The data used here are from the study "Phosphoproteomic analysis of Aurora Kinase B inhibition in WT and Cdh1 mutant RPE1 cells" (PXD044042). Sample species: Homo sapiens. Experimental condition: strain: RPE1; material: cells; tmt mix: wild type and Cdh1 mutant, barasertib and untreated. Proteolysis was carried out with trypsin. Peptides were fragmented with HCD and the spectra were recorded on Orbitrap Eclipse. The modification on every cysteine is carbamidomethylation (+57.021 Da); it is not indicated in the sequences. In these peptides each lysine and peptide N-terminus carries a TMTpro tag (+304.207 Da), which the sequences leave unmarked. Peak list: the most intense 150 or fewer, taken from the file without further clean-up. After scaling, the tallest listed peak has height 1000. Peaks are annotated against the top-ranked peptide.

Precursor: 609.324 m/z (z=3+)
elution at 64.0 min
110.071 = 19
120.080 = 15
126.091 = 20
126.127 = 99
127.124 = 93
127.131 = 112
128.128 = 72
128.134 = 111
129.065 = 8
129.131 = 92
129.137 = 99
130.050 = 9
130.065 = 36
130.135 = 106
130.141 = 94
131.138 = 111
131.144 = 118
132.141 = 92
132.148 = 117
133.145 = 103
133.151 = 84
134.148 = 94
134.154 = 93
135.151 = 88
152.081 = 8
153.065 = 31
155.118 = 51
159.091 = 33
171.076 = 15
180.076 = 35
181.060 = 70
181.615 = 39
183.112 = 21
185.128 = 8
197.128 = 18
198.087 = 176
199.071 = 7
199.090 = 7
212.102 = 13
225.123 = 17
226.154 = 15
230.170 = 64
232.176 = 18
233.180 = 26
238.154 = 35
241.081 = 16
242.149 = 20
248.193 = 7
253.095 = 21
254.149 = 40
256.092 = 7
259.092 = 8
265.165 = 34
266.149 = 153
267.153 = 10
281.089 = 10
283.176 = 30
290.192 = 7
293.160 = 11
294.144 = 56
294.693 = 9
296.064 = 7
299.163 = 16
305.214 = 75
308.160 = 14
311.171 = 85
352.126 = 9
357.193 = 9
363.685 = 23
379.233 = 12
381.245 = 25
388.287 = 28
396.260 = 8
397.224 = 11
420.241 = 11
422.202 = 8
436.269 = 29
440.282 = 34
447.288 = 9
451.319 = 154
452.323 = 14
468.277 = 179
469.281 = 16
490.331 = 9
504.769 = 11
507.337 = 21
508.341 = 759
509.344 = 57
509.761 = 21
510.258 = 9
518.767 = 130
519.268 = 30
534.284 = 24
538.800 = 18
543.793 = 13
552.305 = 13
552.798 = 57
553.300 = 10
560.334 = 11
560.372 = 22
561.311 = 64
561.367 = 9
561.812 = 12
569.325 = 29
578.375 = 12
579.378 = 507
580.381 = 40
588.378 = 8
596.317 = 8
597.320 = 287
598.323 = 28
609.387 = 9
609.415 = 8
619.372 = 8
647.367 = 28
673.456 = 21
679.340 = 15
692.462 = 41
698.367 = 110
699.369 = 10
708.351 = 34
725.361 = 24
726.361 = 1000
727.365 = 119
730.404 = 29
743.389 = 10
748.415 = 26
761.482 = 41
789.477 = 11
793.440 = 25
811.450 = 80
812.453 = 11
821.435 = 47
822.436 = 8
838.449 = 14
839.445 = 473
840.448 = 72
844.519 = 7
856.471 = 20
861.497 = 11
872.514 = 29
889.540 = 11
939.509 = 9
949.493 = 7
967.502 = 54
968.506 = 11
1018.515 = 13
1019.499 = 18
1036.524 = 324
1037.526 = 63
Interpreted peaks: 451.319 -> y1+ +K | 508.341 -> y2+ +G | 579.378 -> y3+ +A | 290.192 -> y3++ | 692.462 -> y4+ +L | 468.277 -> b1+ +Y | 597.320 -> b2+ +E | 726.361 -> b3+ +E | 839.445 -> b4+ +L | 967.502 -> b5+ +Q | 490.331 -> y2-H2O+ | 561.367 -> y3-H2O+ | 761.482 -> y5-H3PO4+ | 381.245 -> y5-H3PO4++ | 889.540 -> y6-H3PO4+ | 708.351 -> b3-H2O+ | 821.435 -> b4-H2O+ | 949.493 -> b5-H2O+ | 1036.524 -> b6-H3PO4+ | 440.282 -> a1+ | 569.325 -> a2+ | 698.367 -> a3+ | 811.450 -> a4+ | 939.509 -> a5+ | 129.065 -> int. AG | 185.128 -> int. LA | 241.081 -> int. EE-H2O | 242.149 -> int. LQ | 253.095 -> int. S(+79.97)L-CO | 259.092 -> int. EE | 281.089 -> int. S(+79.97)L | 296.064 -> int. QS(+79.97) | 352.126 -> int. S(+79.97)LA | 305.214 -> cleaved tag | 126.127 -> reporter | 127.124 -> reporter | 127.131 -> reporter | 128.128 -> reporter | 128.134 -> reporter | 129.131 -> reporter | 129.137 -> reporter | 130.135 -> reporter | 130.141 -> reporter | 131.138 -> reporter | 131.144 -> reporter | 132.141 -> reporter | 132.148 -> reporter | 133.145 -> reporter | 133.151 -> reporter | 134.148 -> reporter | 134.154 -> reporter | 135.151 -> reporter | 452.323 -> y1+ M+1 | 469.281 -> b1+ M+1 | 509.344 -> y2+ M+1 | 580.381 -> y3+ M+1 | 598.323 -> b2+ M+1 | 699.369 -> a3+ M+1 | 727.365 -> b3+ M+1 | 812.453 -> a4+ M+1 | 822.436 -> b4-H2O+ M+1 | 840.448 -> b4+ M+1 | 968.506 -> b5+ M+1 | 1037.526 -> b6-H3PO4+ M+1
Top hit: YEELQS(+79.97)LAGK (prob. 99%)
Modified residues: phosphorylation on S6
Molecular formula: C66[13C]14H131N14[15N]4O27P
Calculated mass: 1824.9520 Da
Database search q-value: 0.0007
From protein: Keratin, type II cytoskeletal 8 (KRT8, P05787)
Residues: 286-295
Species: Homo sapiens